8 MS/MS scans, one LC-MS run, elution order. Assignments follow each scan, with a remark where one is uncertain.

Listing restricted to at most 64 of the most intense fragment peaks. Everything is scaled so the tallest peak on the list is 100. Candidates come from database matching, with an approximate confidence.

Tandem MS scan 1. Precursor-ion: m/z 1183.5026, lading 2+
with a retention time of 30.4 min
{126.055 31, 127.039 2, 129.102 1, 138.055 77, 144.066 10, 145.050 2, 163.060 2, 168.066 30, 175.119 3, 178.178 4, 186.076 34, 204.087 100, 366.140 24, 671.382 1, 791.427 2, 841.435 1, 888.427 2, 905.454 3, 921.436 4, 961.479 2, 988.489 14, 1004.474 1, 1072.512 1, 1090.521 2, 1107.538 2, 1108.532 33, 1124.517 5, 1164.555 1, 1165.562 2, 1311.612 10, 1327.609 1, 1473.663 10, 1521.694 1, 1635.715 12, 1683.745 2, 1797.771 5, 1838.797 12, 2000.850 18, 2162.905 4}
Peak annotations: no ion series assigned
Call: none found

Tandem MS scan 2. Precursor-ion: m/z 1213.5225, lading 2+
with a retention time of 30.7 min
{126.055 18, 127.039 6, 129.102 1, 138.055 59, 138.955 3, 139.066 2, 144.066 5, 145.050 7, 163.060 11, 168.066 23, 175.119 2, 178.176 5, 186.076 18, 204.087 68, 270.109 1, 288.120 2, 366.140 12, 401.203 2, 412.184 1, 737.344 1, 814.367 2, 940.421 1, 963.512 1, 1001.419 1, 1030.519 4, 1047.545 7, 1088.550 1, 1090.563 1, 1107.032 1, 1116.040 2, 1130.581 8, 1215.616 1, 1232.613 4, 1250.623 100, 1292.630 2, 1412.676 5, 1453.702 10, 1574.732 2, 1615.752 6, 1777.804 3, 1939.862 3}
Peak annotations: 175.119 -> y1 +R, 288.120 -> b3 +GTE, 401.203 -> b4 +I, 270.109 -> b3-H2O, 138.055 -> oxonium HexNAc fragment, 144.066 -> oxonium HexNAc fragment, 168.066 -> oxonium HexNAc-2H2O, 186.076 -> oxonium HexNAc-H2O, 204.087 -> oxonium HexNAc, 366.140 -> oxonium HexHexNAc, 1047.545 -> Y0, 1250.623 -> Y1, 1453.702 -> Y2, 1615.752 -> Y3, 1777.804 -> Y4, 1939.862 -> Y5
Call: GTEILGNSTR plus an N-glycan near 1378 Da; its composition is open, probable, 90%

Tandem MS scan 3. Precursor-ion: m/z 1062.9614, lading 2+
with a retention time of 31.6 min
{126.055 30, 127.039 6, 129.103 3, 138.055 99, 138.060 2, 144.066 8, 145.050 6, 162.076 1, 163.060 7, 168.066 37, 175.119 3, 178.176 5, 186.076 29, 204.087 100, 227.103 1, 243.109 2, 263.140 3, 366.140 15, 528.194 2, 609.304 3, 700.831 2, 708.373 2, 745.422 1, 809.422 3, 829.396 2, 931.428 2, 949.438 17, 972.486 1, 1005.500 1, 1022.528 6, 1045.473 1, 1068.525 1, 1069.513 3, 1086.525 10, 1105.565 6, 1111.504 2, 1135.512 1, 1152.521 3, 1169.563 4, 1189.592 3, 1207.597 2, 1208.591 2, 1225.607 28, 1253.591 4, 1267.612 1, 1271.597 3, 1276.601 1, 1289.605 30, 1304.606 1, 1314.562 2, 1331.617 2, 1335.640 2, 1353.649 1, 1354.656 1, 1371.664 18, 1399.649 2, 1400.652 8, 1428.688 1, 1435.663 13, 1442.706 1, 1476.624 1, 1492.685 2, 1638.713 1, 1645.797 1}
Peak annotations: 175.119 -> y1 +R, 609.304 -> y5, 708.373 -> y6 +V, 809.422 -> y7 +T, 972.486 -> y8 +Y, 745.422 -> y7-CH4SO, 138.055 -> oxonium HexNAc fragment, 144.066 -> oxonium HexNAc fragment, 168.066 -> oxonium HexNAc-2H2O, 186.076 -> oxonium HexNAc-H2O, 204.087 -> oxonium HexNAc, 366.140 -> oxonium HexHexNAc, 528.194 -> oxonium Hex2HexNAc, 1086.525 -> Y0, 1289.605 -> Y1, 1435.663 -> Y1+Fuc, 1492.685 -> Y2
Call: NYTVVM(ox)STR, glycosylated (about 1038 Da of glycan, composition uncertain), probable, 90%

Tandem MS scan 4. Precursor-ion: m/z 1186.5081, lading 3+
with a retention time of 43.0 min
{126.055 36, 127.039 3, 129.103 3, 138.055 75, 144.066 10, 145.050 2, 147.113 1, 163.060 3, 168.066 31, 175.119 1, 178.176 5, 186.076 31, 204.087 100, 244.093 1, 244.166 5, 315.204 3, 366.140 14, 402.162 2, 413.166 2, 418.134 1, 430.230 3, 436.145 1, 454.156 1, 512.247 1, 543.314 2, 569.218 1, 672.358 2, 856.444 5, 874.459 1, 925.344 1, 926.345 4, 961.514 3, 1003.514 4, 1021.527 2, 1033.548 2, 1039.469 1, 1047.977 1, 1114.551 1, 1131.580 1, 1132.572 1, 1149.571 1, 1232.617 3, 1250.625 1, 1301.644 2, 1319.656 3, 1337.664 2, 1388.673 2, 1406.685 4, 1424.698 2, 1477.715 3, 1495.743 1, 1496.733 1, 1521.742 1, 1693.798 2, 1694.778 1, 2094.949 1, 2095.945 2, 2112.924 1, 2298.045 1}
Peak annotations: no ion series assigned
Call: no confident match

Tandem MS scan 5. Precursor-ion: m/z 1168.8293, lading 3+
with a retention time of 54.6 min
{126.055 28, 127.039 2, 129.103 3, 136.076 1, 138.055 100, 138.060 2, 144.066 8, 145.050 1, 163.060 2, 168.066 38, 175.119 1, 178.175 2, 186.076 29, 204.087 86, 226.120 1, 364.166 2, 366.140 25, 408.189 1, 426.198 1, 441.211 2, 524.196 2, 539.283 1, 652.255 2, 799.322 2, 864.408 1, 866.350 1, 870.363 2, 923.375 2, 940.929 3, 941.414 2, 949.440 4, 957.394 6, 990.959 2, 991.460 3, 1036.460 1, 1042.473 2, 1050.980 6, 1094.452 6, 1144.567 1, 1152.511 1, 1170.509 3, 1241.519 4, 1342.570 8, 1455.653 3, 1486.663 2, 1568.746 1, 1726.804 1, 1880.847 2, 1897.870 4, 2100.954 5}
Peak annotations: 364.166 -> y3 +C(cam)GK, 524.196 -> y4 +C(cam), 652.255 -> y5 +Q, 799.322 -> y6 +F, 870.363 -> y7 +A, 957.394 -> y8 +S, 1094.452 -> y9 +H, 1241.519 -> y10 +F, 1342.570 -> y11 +T, 1455.653 -> y12 +I, 1568.746 -> y13 +L, 1726.804 -> y15 +GT, 129.103 -> y1-H2O, 426.198 -> b5-NH3, 539.283 -> b6-NH3, 138.055 -> oxonium HexNAc fragment, 144.066 -> oxonium HexNAc fragment, 168.066 -> oxonium HexNAc-2H2O, 186.076 -> oxonium HexNAc-H2O, 204.087 -> oxonium HexNAc, 366.140 -> oxonium HexHexNAc, 949.440 -> Y0(2+), 1050.980 -> Y1(2+), 1152.511 -> Y2(2+), 1897.870 -> Y0, 2100.954 -> Y1
Call: GNGTLITFHSAFQC(cam)C(cam)GK with an N-glycan of about 1607 Da, composition not settled, probable, 90%

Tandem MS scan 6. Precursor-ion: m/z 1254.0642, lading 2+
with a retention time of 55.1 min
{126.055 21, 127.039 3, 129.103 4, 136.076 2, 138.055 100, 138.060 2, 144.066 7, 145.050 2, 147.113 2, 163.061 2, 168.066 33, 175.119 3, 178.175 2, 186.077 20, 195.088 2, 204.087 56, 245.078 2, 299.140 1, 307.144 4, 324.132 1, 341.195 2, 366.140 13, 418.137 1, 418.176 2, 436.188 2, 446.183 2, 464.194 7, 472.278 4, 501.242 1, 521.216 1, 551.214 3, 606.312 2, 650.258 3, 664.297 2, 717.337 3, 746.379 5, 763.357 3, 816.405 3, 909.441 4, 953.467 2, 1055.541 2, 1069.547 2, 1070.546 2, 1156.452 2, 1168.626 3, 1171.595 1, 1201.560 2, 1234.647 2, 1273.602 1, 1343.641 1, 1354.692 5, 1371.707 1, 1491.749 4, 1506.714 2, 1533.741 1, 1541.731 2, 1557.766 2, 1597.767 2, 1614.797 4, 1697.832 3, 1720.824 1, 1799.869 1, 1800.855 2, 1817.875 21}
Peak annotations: 175.119 -> y1 +R, 464.194 -> b3 +YYH, 521.216 -> b4 +G, 650.258 -> b5 +E, 446.183 -> b3-H2O, 299.140 -> a2, 138.055 -> oxonium HexNAc fragment, 144.066 -> oxonium HexNAc fragment, 168.066 -> oxonium HexNAc-2H2O, 186.077 -> oxonium HexNAc-H2O, 204.087 -> oxonium HexNAc, 366.140 -> oxonium HexHexNAc, 909.441 -> Y1(2+), 1614.797 -> Y0, 1817.875 -> Y1, 195.088 -> internal HG, 324.132 -> internal HGE, 136.076 -> imm Y
Call: YYHGELSYLN(HexNAc2Hex3)VTR, probable, 90%
Error: +5.1 ppm
Bonds covered: 4 of 12
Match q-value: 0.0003

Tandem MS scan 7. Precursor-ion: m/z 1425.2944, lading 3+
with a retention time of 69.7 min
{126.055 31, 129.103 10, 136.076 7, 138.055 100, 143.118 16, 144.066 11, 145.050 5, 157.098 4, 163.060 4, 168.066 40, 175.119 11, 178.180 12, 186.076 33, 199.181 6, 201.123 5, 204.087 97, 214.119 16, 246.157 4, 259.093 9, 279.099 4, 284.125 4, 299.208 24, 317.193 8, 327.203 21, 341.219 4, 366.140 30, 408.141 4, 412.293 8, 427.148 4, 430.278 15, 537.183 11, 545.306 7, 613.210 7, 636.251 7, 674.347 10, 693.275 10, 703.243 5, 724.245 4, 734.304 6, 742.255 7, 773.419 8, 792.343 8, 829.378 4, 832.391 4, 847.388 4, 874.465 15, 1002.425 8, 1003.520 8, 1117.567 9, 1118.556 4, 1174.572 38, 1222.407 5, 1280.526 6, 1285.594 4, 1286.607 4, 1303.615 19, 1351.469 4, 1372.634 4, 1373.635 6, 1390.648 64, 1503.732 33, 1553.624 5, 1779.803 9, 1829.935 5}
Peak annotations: 175.119 -> y1 +R, 246.157 -> y2 +A, 317.193 -> y3 +A, 430.278 -> y4 +I, 545.306 -> y5 +D, 674.347 -> y6 +E, 773.419 -> y7 +V, 874.465 -> y8 +T, 1174.572 -> y11 +GNE, 1303.615 -> y12 +E, 1390.648 -> y13 +S, 1503.732 -> y14 +I, 157.098 -> b2 +GV, 214.119 -> b3 +G, 327.203 -> b4 +I, 1285.594 -> y12-H2O, 1372.634 -> y13-H2O, 129.103 -> a2, 299.208 -> a4, 138.055 -> oxonium HexNAc fragment, 144.066 -> oxonium HexNAc fragment, 168.066 -> oxonium HexNAc-2H2O, 186.076 -> oxonium HexNAc-H2O, 204.087 -> oxonium HexNAc, 366.140 -> oxonium HexHexNAc, 1118.556 -> Y2(2+), 1829.935 -> Y0, 201.123 -> internal IS, 1286.607 -> y12-H2O isotope, 1373.635 -> y13-H2O isotope
Call: GVGIISEGNETVEDIAAR plus an N-glycan near 2442 Da; its composition is open, taking the precursor as the M+2 isotope peak, probable, 90%

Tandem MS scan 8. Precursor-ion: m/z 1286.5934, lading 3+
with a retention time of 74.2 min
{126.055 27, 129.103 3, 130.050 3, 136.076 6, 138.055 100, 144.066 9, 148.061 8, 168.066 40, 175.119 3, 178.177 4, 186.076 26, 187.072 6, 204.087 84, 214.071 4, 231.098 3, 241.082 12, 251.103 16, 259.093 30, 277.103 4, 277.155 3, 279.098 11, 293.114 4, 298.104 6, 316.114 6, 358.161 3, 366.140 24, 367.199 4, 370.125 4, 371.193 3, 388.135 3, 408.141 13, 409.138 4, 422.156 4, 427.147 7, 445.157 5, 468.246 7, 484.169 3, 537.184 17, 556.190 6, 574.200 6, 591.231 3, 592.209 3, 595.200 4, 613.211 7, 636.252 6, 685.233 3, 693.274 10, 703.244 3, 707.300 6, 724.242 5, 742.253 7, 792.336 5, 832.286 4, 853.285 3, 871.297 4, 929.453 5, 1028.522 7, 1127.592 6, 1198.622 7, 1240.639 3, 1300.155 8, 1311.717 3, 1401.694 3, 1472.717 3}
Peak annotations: 367.199 -> y3 +GYK, 468.246 -> y4 +T, 277.155 -> b2 +YI, 929.453 -> b7, 1028.522 -> b8 +V, 1127.592 -> b9 +V, 1198.622 -> b10 +A, 1311.717 -> b11 +L, 129.103 -> y1-H2O, 138.055 -> oxonium HexNAc fragment, 144.066 -> oxonium HexNAc fragment, 168.066 -> oxonium HexNAc-2H2O, 186.076 -> oxonium HexNAc-H2O, 204.087 -> oxonium HexNAc, 366.140 -> oxonium HexHexNAc, 1300.155 -> Y1(2+), 1401.694 -> Y2(2+), 136.076 -> imm Y
Call: YIITWDHVVALSNESTVTGYK carrying about 1461 Da of N-glycan of unsettled composition, taking the precursor as the M+1 isotope peak, probable, 90%

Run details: Protein digestion was performed with trypsin. Acquisition details: instrument Orbitrap Fusion Lumos, fragmentation HCD.